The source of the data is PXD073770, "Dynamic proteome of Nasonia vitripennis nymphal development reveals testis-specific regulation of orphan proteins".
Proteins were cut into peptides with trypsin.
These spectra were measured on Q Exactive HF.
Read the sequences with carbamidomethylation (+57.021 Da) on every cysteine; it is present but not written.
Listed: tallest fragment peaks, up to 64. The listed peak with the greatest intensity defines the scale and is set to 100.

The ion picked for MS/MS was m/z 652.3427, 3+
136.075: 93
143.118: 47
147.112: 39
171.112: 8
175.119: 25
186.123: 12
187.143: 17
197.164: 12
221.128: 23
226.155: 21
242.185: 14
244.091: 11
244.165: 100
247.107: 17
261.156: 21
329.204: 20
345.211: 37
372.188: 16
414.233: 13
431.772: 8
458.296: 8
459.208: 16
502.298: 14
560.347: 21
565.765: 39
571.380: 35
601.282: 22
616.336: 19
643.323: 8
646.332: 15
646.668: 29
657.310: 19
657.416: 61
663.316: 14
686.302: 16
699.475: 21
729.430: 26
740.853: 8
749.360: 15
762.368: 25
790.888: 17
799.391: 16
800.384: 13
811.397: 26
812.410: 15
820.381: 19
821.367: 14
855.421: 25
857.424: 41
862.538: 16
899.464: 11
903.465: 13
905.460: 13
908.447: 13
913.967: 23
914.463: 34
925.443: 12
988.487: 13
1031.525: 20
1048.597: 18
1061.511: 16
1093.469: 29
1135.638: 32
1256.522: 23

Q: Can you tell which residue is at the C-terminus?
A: K, lysine.

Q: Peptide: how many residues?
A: Residue count: 17.

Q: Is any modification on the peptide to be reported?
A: Modifications to report: none.

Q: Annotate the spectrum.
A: 136.075 = immonium Y | 143.118 = int LG-CO | 147.112 = y1 | 171.112 = int LG | 226.155 = y2-H2O | 242.185 = b2 | 244.091 = int NE | 244.165 = y2 | 345.211 = y3 | 414.233 = b4 | 431.772 = y7++ | 458.296 = y4 | 571.380 = y5 | 646.332 = parent-H2O+++ | 646.668 = parent-NH3+++ | 657.310 = b6 | 699.475 = y6 | 740.853 = b13-NH3++ | 749.360 = b13++ | 820.381 = b7 | 857.424 = y15++ | 862.538 = y7 | 913.967 = y16++ | 914.463 = y16++ 13C | 1048.597 = y9 | 1093.469 = b10 | 1135.638 = y10 | 1256.522 = b11

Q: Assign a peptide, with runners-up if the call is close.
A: KLGDNEYSGEYKLITPK (99%)

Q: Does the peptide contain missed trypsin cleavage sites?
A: 2 skipped, after K1 and K12.

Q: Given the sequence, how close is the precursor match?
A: Against the calculated m/z of 652.3422, the error is +0.8 ppm.